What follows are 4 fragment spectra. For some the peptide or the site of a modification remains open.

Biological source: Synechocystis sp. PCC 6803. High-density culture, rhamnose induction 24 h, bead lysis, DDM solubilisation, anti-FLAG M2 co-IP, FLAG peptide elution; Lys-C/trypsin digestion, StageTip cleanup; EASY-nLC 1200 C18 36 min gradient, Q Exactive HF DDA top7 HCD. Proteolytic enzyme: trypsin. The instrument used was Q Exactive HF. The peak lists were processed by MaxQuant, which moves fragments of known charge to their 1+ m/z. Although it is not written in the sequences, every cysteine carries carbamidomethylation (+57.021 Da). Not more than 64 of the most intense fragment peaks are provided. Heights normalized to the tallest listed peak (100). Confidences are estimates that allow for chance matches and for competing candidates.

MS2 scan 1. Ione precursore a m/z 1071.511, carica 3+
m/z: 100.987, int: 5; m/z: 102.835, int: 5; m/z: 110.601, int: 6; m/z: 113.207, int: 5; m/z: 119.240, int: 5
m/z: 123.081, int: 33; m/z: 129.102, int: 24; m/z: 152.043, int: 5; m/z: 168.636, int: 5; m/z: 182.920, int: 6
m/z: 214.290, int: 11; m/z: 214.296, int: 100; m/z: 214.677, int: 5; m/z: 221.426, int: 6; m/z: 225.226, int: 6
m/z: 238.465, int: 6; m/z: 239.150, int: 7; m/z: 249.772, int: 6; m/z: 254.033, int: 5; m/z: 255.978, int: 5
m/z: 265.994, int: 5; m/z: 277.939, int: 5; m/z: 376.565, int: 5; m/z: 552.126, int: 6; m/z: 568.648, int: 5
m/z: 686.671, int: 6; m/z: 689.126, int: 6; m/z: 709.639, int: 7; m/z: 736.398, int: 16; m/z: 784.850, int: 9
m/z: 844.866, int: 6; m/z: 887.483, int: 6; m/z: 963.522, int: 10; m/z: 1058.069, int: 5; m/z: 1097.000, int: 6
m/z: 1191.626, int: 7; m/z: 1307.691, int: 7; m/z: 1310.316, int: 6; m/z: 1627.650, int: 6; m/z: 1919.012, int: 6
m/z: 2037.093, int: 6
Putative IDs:
1. KQELMTEYQAHETDTGSADLQVAFLTER with an M+1 precursor [weak, 60%]
Labelled peaks:
m/z: 100.987, int: 5, annotation: unknown; m/z: 102.835, int: 5, annotation: unknown; m/z: 110.601, int: 6, annotation: unknown; m/z: 113.207, int: 5, annotation: unknown; m/z: 119.240, int: 5, annotation: unknown
m/z: 123.081, int: 33, annotation: unknown; m/z: 129.102, int: 24, annotation: unknown; m/z: 152.043, int: 5, annotation: unknown; m/z: 168.636, int: 5, annotation: unknown; m/z: 182.920, int: 6, annotation: unknown
m/z: 214.290, int: 11, annotation: unknown; m/z: 214.296, int: 100, annotation: unknown; m/z: 214.677, int: 5, annotation: unknown; m/z: 221.426, int: 6, annotation: unknown; m/z: 225.226, int: 6, annotation: unknown
m/z: 238.465, int: 6, annotation: unknown; m/z: 239.150, int: 7, annotation: b2-H2O; m/z: 249.772, int: 6, annotation: unknown; m/z: 254.033, int: 5, annotation: unknown; m/z: 255.978, int: 5, annotation: unknown
m/z: 265.994, int: 5, annotation: unknown; m/z: 277.939, int: 5, annotation: unknown; m/z: 376.565, int: 5, annotation: unknown; m/z: 552.126, int: 6, annotation: unknown; m/z: 568.648, int: 5, annotation: unknown
m/z: 686.671, int: 6, annotation: unknown; m/z: 689.126, int: 6, annotation: unknown; m/z: 709.639, int: 7, annotation: unknown; m/z: 736.398, int: 16, annotation: y6; m/z: 784.850, int: 9, annotation: unknown
m/z: 844.866, int: 6, annotation: unknown; m/z: 887.483, int: 6, annotation: unknown; m/z: 963.522, int: 10, annotation: y8; m/z: 1058.069, int: 5, annotation: unknown; m/z: 1097.000, int: 6, annotation: unknown
m/z: 1191.626, int: 7, annotation: y10; m/z: 1307.691, int: 7, annotation: unknown; m/z: 1310.316, int: 6, annotation: unknown; m/z: 1627.650, int: 6, annotation: unknown; m/z: 1919.012, int: 6, annotation: unknown
m/z: 2037.093, int: 6, annotation: unknown

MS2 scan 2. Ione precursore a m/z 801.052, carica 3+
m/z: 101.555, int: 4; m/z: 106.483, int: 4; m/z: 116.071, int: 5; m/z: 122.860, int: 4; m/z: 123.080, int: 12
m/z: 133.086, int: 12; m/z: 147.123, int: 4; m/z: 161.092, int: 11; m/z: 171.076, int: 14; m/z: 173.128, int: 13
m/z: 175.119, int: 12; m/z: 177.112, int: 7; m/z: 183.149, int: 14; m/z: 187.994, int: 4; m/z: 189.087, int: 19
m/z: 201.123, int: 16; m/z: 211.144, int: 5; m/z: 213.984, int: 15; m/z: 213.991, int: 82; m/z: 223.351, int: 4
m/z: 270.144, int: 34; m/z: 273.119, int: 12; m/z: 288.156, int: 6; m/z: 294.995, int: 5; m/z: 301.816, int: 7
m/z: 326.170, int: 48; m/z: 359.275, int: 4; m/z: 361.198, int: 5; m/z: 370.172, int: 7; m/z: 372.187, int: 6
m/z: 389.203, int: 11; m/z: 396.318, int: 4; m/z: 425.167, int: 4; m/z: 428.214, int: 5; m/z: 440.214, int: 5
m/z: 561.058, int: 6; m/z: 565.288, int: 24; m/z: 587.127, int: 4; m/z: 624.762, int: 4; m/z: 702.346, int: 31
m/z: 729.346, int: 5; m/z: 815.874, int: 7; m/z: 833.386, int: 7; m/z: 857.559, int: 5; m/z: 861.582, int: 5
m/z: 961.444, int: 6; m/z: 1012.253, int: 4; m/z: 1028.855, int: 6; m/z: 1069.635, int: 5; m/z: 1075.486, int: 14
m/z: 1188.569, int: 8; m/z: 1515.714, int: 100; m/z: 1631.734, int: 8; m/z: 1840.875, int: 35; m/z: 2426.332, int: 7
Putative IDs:
1. STVTGNPLDPTELNQMHGFWR with an M+1 precursor [very strong, 99%]
Labelled peaks:
m/z: 101.555, int: 4, annotation: unknown; m/z: 106.483, int: 4, annotation: unknown; m/z: 116.071, int: 5, annotation: unknown; m/z: 122.860, int: 4, annotation: unknown; m/z: 123.080, int: 12, annotation: unknown
m/z: 133.086, int: 12, annotation: unknown; m/z: 147.123, int: 4, annotation: unknown; m/z: 161.092, int: 11, annotation: a2; m/z: 171.076, int: 14, annotation: b2-H2O; m/z: 173.128, int: 13, annotation: internal-TV-CO
m/z: 175.119, int: 12, annotation: y1; m/z: 177.112, int: 7, annotation: unknown; m/z: 183.149, int: 14, annotation: internal-PL-CO; m/z: 187.994, int: 4, annotation: unknown; m/z: 189.087, int: 19, annotation: b2
m/z: 201.123, int: 16, annotation: internal-TV; m/z: 211.144, int: 5, annotation: internal-PL; m/z: 213.984, int: 15, annotation: unknown; m/z: 213.991, int: 82, annotation: unknown; m/z: 223.351, int: 4, annotation: unknown
m/z: 270.144, int: 34, annotation: b3-H2O; m/z: 273.119, int: 12, annotation: internal-TGN; m/z: 288.156, int: 6, annotation: b3; m/z: 294.995, int: 5, annotation: unknown; m/z: 301.816, int: 7, annotation: unknown
m/z: 326.170, int: 48, annotation: internal-PLD; m/z: 359.275, int: 4, annotation: unknown; m/z: 361.198, int: 5, annotation: y2; m/z: 370.172, int: 7, annotation: internal-TGNP; m/z: 372.187, int: 6, annotation: internal-VTGN
m/z: 389.203, int: 11, annotation: b4; m/z: 396.318, int: 4, annotation: unknown; m/z: 425.167, int: 4, annotation: unknown; m/z: 428.214, int: 5, annotation: b5-H2O; m/z: 440.214, int: 5, annotation: internal-NPLD
m/z: 561.058, int: 6, annotation: unknown; m/z: 565.288, int: 24, annotation: y4; m/z: 587.127, int: 4, annotation: unknown; m/z: 624.762, int: 4, annotation: unknown; m/z: 702.346, int: 31, annotation: y5
m/z: 729.346, int: 5, annotation: unknown; m/z: 815.874, int: 7, annotation: y13^2; m/z: 833.386, int: 7, annotation: y6; m/z: 857.559, int: 5, annotation: unknown; m/z: 861.582, int: 5, annotation: unknown
m/z: 961.444, int: 6, annotation: y7; m/z: 1012.253, int: 4, annotation: unknown; m/z: 1028.855, int: 6, annotation: unknown; m/z: 1069.635, int: 5, annotation: unknown; m/z: 1075.486, int: 14, annotation: y8
m/z: 1188.569, int: 8, annotation: y9; m/z: 1515.714, int: 100, annotation: y12; m/z: 1631.734, int: 8, annotation: unknown; m/z: 1840.875, int: 35, annotation: y15; m/z: 2426.332, int: 7, annotation: unknown

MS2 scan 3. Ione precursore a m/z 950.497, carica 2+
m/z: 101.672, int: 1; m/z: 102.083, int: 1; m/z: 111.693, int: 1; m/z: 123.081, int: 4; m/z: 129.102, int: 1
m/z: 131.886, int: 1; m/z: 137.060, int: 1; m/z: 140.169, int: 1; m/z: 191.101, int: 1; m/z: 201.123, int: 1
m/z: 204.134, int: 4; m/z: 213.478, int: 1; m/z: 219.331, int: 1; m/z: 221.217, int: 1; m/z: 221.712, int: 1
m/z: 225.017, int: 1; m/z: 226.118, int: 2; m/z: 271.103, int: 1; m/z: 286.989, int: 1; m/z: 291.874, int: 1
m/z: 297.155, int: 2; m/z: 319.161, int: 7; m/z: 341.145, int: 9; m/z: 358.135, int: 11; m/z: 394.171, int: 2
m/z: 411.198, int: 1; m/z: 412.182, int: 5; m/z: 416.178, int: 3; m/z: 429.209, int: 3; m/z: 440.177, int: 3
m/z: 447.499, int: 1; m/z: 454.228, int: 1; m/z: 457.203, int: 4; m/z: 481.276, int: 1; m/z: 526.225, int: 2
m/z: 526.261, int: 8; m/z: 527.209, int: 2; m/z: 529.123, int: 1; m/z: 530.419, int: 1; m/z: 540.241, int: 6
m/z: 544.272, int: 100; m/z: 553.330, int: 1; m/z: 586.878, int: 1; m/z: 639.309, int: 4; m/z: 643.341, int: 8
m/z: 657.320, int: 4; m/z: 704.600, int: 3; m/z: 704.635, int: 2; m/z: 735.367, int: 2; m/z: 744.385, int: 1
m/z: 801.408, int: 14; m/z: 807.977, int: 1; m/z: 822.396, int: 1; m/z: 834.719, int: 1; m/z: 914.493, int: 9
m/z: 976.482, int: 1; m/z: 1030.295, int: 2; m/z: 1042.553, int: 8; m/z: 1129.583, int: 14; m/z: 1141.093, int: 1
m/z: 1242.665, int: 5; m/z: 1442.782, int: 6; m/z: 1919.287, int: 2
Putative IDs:
1. DANGVSLLSGALGTVPGADGK with an M+1 precursor [very strong, 99%]
Labelled peaks:
m/z: 101.672, int: 1, annotation: unknown; m/z: 102.083, int: 1, annotation: unknown; m/z: 111.693, int: 1, annotation: unknown; m/z: 123.081, int: 4, annotation: unknown; m/z: 129.102, int: 1, annotation: y1-H2O
m/z: 131.886, int: 1, annotation: unknown; m/z: 137.060, int: 1, annotation: unknown; m/z: 140.169, int: 1, annotation: unknown; m/z: 191.101, int: 1, annotation: unknown; m/z: 201.123, int: 1, annotation: internal-SL
m/z: 204.134, int: 4, annotation: y2; m/z: 213.478, int: 1, annotation: unknown; m/z: 219.331, int: 1, annotation: unknown; m/z: 221.217, int: 1, annotation: unknown; m/z: 221.712, int: 1, annotation: unknown
m/z: 225.017, int: 1, annotation: unknown; m/z: 226.118, int: 2, annotation: internal-PGA; m/z: 271.103, int: 1, annotation: unknown; m/z: 286.989, int: 1, annotation: unknown; m/z: 291.874, int: 1, annotation: unknown
m/z: 297.155, int: 2, annotation: unknown; m/z: 319.161, int: 7, annotation: y3; m/z: 341.145, int: 9, annotation: internal-PGAD; m/z: 358.135, int: 11, annotation: b4; m/z: 394.171, int: 2, annotation: unknown
m/z: 411.198, int: 1, annotation: unknown; m/z: 412.182, int: 5, annotation: unknown; m/z: 416.178, int: 3, annotation: unknown; m/z: 429.209, int: 3, annotation: y5-H2O; m/z: 440.177, int: 3, annotation: b5-NH3
m/z: 447.499, int: 1, annotation: unknown; m/z: 454.228, int: 1, annotation: unknown; m/z: 457.203, int: 4, annotation: b5; m/z: 481.276, int: 1, annotation: unknown; m/z: 526.225, int: 2, annotation: b6-H2O
m/z: 526.261, int: 8, annotation: y6-H2O; m/z: 527.209, int: 2, annotation: b6-NH3; m/z: 529.123, int: 1, annotation: unknown; m/z: 530.419, int: 1, annotation: unknown; m/z: 540.241, int: 6, annotation: unknown
m/z: 544.272, int: 100, annotation: y6; m/z: 553.330, int: 1, annotation: unknown; m/z: 586.878, int: 1, annotation: unknown; m/z: 639.309, int: 4, annotation: b7-H2O; m/z: 643.341, int: 8, annotation: y7
m/z: 657.320, int: 4, annotation: b7; m/z: 704.600, int: 3, annotation: unknown; m/z: 704.635, int: 2, annotation: unknown; m/z: 735.367, int: 2, annotation: unknown; m/z: 744.385, int: 1, annotation: y8
m/z: 801.408, int: 14, annotation: y9; m/z: 807.977, int: 1, annotation: unknown; m/z: 822.396, int: 1, annotation: unknown; m/z: 834.719, int: 1, annotation: unknown; m/z: 914.493, int: 9, annotation: y10
m/z: 976.482, int: 1, annotation: unknown; m/z: 1030.295, int: 2, annotation: unknown; m/z: 1042.553, int: 8, annotation: y12; m/z: 1129.583, int: 14, annotation: y13; m/z: 1141.093, int: 1, annotation: unknown
m/z: 1242.665, int: 5, annotation: y14; m/z: 1442.782, int: 6, annotation: y16; m/z: 1919.287, int: 2, annotation: unknown

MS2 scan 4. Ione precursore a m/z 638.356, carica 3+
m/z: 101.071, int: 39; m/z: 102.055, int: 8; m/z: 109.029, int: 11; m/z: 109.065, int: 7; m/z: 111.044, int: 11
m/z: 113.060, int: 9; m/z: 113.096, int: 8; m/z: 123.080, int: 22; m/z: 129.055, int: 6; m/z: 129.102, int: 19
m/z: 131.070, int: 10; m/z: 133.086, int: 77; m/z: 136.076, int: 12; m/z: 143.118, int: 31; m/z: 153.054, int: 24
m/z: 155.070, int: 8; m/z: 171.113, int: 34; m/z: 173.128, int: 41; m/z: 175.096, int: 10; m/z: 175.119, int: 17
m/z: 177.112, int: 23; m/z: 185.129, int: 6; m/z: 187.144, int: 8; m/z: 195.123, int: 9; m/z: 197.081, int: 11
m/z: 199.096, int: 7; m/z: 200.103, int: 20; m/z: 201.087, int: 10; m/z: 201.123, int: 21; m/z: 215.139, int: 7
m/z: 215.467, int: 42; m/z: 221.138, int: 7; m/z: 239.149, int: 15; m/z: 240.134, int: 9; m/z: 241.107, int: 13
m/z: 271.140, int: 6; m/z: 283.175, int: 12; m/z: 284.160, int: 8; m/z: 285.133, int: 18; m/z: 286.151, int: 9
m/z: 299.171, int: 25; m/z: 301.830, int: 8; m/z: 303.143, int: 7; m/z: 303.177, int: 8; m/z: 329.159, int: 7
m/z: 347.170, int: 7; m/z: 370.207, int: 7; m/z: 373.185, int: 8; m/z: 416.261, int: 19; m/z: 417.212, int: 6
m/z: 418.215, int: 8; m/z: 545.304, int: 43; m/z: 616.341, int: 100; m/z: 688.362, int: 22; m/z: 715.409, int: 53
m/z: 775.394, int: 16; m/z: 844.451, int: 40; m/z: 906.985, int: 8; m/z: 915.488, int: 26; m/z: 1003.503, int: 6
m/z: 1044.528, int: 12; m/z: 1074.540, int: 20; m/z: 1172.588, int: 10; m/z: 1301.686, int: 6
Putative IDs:
1. VAQALQKQEAEVAEIQR with an M+2 precursor [strong, 90%]
Labelled peaks:
m/z: 101.071, int: 39, annotation: immonium Q; m/z: 102.055, int: 8, annotation: immonium E; m/z: 109.029, int: 11, annotation: unknown; m/z: 109.065, int: 7, annotation: unknown; m/z: 111.044, int: 11, annotation: unknown
m/z: 113.060, int: 9, annotation: unknown; m/z: 113.096, int: 8, annotation: unknown; m/z: 123.080, int: 22, annotation: unknown; m/z: 129.055, int: 6, annotation: unknown; m/z: 129.102, int: 19, annotation: unknown
m/z: 131.070, int: 10, annotation: unknown; m/z: 133.086, int: 77, annotation: unknown; m/z: 136.076, int: 12, annotation: unknown; m/z: 143.118, int: 31, annotation: a2; m/z: 153.054, int: 24, annotation: unknown
m/z: 155.070, int: 8, annotation: unknown; m/z: 171.113, int: 34, annotation: b2; m/z: 173.128, int: 41, annotation: unknown; m/z: 175.096, int: 10, annotation: unknown; m/z: 175.119, int: 17, annotation: y1
m/z: 177.112, int: 23, annotation: unknown; m/z: 185.129, int: 6, annotation: unknown; m/z: 187.144, int: 8, annotation: unknown; m/z: 195.123, int: 9, annotation: unknown; m/z: 197.081, int: 11, annotation: unknown
m/z: 199.096, int: 7, annotation: unknown; m/z: 200.103, int: 20, annotation: unknown; m/z: 201.087, int: 10, annotation: unknown; m/z: 201.123, int: 21, annotation: unknown; m/z: 215.139, int: 7, annotation: unknown
m/z: 215.467, int: 42, annotation: unknown; m/z: 221.138, int: 7, annotation: unknown; m/z: 239.149, int: 15, annotation: unknown; m/z: 240.134, int: 9, annotation: unknown; m/z: 241.107, int: 13, annotation: unknown
m/z: 271.140, int: 6, annotation: internal-AQA; m/z: 283.175, int: 12, annotation: unknown; m/z: 284.160, int: 8, annotation: unknown; m/z: 285.133, int: 18, annotation: unknown; m/z: 286.151, int: 9, annotation: y2-NH3
m/z: 299.171, int: 25, annotation: b3; m/z: 301.830, int: 8, annotation: unknown; m/z: 303.143, int: 7, annotation: unknown; m/z: 303.177, int: 8, annotation: y2; m/z: 329.159, int: 7, annotation: unknown
m/z: 347.170, int: 7, annotation: unknown; m/z: 370.207, int: 7, annotation: b4; m/z: 373.185, int: 8, annotation: unknown; m/z: 416.261, int: 19, annotation: y3; m/z: 417.212, int: 6, annotation: unknown
m/z: 418.215, int: 8, annotation: unknown; m/z: 545.304, int: 43, annotation: y4; m/z: 616.341, int: 100, annotation: y5; m/z: 688.362, int: 22, annotation: unknown; m/z: 715.409, int: 53, annotation: y6
m/z: 775.394, int: 16, annotation: unknown; m/z: 844.451, int: 40, annotation: y7; m/z: 906.985, int: 8, annotation: unknown; m/z: 915.488, int: 26, annotation: y8; m/z: 1003.503, int: 6, annotation: unknown
m/z: 1044.528, int: 12, annotation: y9; m/z: 1074.540, int: 20, annotation: unknown; m/z: 1172.588, int: 10, annotation: y10; m/z: 1301.686, int: 6, annotation: unknown